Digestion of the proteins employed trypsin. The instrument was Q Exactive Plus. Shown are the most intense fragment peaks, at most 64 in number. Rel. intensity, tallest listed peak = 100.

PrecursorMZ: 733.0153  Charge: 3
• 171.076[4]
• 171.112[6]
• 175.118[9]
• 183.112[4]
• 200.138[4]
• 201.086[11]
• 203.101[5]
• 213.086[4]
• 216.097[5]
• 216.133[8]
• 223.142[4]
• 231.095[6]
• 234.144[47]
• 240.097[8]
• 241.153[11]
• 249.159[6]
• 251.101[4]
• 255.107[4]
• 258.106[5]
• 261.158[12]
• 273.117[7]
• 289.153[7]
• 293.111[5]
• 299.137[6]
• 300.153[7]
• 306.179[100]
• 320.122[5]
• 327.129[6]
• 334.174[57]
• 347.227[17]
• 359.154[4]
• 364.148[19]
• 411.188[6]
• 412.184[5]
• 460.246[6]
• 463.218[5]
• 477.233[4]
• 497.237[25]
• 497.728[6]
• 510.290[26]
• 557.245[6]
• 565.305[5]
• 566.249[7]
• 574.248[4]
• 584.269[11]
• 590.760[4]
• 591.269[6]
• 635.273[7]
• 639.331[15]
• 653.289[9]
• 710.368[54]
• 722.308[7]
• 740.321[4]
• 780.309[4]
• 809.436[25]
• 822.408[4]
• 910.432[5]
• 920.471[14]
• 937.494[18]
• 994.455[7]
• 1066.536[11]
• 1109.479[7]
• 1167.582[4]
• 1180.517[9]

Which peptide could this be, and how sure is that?
[Carbamidomethyl]-IYYSSSTGNTEQVAEYISK
Est. probability: 0.90

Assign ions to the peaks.
171.112 [b1]; 201.086 [AE internal]; 203.101 [TE-CO internal]; 213.086 [TE-H2O internal]; 216.097 [NT internal]; 216.133 [y2-H2O]; 231.095 [TE internal]; 234.144 [y2]; 240.097 [EQ-H2O internal]; 251.101 [YS internal]; 255.107 [TGN-H2O internal]; 258.106 [EQ internal]; 273.117 [TGN internal]; 293.111 [EY internal]; 300.153 [VAE internal]; 306.179 [a2]; 334.174 [b2]; 347.227 [y3]; 359.154 [TEQ internal]; 364.148 [AEY internal]; 460.246 [y8-H2O^2+]; 463.218 [VAEY internal]; 477.233 [AEYI internal]; 497.237 [b3]; 510.290 [y4]; 584.269 [b4]; 639.331 [y5]; 653.289 [b5-H2O]; 710.368 [y6]; 740.321 [b6-H2O]; 809.436 [y7]; 920.471 [y8-NH3]; 937.494 [y8]; 1066.536 [y9]; 1167.582 [y10]